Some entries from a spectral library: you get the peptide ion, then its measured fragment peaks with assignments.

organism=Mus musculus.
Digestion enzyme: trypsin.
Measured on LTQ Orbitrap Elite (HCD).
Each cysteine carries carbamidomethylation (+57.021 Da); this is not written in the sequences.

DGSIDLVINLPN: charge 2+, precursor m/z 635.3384
230.113 <100> = y2
213.087 <14> = y2-NH3
260.088 <11> = b3
228.134 <10> = IN internal
488.200 <10> = b5
343.198 <9> = y3
470.189 <9> = b5-H2O
256.130 <9>
120.081 <7>
583.274 <7> = b6-H2O
327.205 <7> = VIN internal
181.536 <7>
242.077 <6> = b3-H2O
229.118 <6> = ID internal
136.075 <6>
601.284 <6> = b6
328.187 <6> = DLV internal
129.102 <6>
700.356 <5> = b7
713.491 <5>
175.119 <5>
147.113 <5>
133.061 <5> = y1
355.162 <5> = b4-H2O
212.103 <5> = y2-H2O
211.144 <4> = LP internal
110.071 <4>
201.123 <4> = SI internal
199.107 <4>
183.149 <4> = LP-CO internal
185.165 <4> = LV-CO internal
926.609 <4>
230.087 <4>
341.217 <4> = INL internal
441.273 <4> = IDLV internal
327.166 <3>
213.159 <3> = LV internal
197.128 <3>
587.271 <3>
373.173 <3> = b4
240.133 <3>
775.434 <3>
215.139 <3>
682.347 <3> = b7-H2O
701.368 <3>
430.300 <3>
945.542 <3>
1134.575 <3>
668.396 <3>
173.055 <3> = b2
1040.573 <2> = b10
573.289 <2> = a6
298.140 <2>
567.310 <2>
325.189 <2> = y3-H2O
508.803 <2>
186.088 <2>
200.139 <2> = IN-CO internal
173.127 <2> = SI-CO internal
187.144 <2>
167.080 <2>
286.141 <2>
383.160 <2>
171.114 <2>
ID confidence: 99%